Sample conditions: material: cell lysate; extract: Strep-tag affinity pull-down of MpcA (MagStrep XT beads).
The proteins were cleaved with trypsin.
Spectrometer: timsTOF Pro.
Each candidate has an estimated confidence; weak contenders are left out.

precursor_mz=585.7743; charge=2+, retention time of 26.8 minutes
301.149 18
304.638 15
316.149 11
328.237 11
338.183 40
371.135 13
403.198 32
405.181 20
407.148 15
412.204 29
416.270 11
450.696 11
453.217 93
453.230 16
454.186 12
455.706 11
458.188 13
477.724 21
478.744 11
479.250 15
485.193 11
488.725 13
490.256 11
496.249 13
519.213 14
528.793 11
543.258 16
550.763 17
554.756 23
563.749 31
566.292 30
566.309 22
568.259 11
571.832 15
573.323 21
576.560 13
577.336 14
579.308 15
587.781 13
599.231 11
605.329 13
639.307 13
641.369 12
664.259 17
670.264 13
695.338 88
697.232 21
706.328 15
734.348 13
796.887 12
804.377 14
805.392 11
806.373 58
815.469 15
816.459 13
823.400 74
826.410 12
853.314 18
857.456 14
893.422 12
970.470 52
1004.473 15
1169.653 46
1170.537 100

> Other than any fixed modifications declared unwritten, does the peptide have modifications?
Nope.

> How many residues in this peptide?
9 residues.

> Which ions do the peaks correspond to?
ion	m/z
y2	338.183
y3	453.217
y4	566.292
y5	695.338
y6	823.400
y6^2	412.204
y7	970.470
y6-H2O	805.392
y6-NH3	806.373
y6-H2O^2	403.198
int FQE	405.181

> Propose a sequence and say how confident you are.
EAFQEIDYR
Reliability: 99%
Other candidates: none found

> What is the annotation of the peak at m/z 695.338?
m/z 695.338 represents y5, namely the last 5 residues (EIDYR), charge 1+.

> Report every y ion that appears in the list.
y2, y3, y4, y5, y6 and y7.

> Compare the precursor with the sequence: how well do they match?
Using the theoretical m/z of 585.7749, one obtains an error of -1.1 ppm.

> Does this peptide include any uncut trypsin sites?
No missed sites.